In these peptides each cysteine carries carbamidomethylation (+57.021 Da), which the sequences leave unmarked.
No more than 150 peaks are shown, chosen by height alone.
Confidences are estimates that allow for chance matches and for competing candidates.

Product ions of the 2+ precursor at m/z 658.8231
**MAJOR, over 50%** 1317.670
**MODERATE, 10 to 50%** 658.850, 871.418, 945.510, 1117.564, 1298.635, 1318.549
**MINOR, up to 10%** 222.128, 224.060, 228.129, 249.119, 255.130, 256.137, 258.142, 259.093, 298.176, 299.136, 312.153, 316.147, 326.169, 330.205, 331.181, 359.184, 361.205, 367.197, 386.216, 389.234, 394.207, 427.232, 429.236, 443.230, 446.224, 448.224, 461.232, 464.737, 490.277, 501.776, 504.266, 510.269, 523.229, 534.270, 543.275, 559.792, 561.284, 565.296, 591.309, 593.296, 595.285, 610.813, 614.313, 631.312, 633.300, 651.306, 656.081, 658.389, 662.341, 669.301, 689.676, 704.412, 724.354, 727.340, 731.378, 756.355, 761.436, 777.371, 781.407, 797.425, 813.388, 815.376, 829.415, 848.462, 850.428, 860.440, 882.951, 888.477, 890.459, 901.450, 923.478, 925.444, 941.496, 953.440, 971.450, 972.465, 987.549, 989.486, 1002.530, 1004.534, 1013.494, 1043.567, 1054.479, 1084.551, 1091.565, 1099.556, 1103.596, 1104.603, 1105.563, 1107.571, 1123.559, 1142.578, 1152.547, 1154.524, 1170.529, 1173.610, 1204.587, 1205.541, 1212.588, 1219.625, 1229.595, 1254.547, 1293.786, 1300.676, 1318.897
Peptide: SSGK[+86.0368]FYGDLEK
Confidence: probable
PTMs: hydroxyisobutyrylation on K4
Chemical formula: C59H89N13O21
Explained intensity: 16%
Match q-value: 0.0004
From protein: Calreticulin (Calr, P14211)
Location: 52-62
Protein's organism: Mus musculus
Neutral mass: 1315.632 Da
Interpreted peaks: 871.418: y(7), 724.354: y(6), 446.224: b(4), 543.275: y(8) 2+, 561.284: y(5), 1142.578: y(9), 593.296: b(5), 756.355: b(6), 1229.595: y(10), 565.296: a(5), 258.142: y(2)-H2O, 1212.588: y(10)-NH3, 534.270: y(8)-H2O 2+, 389.234: y(3), 813.388: b(7), 504.266: y(4), 1170.529: b(10)

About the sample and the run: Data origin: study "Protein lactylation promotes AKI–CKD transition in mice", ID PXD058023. Source organism: Mus musculus. Proteolysis: trypsin. Instrument used: timsTOF Pro. The peak lists were processed by MaxQuant, which moves fragments of known charge to their 1+ m/z.